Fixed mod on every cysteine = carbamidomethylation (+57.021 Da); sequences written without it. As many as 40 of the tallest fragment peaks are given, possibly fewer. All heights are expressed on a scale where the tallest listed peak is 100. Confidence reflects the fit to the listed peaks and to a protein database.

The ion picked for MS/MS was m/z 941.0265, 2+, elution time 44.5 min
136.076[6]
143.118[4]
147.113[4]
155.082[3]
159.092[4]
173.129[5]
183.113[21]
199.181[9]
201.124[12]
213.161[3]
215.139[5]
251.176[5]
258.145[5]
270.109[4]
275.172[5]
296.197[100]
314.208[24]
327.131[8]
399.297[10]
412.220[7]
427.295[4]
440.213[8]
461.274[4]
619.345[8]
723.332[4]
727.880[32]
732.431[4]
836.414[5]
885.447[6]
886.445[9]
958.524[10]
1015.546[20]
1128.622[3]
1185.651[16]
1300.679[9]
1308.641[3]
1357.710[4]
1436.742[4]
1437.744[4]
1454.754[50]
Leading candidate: unknown
Precursor neutral mass: 1880.038 Da

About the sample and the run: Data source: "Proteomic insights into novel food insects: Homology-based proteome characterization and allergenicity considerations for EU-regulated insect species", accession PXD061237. Six edible insect species were profiled by nanoflow LC-MS/MS to build homology-based protein databases and detect allergens. The design compares species rather than treatments. The sample: material: dried whole insect powder. The protease here was trypsin. MS instrument: Q Exactive HF.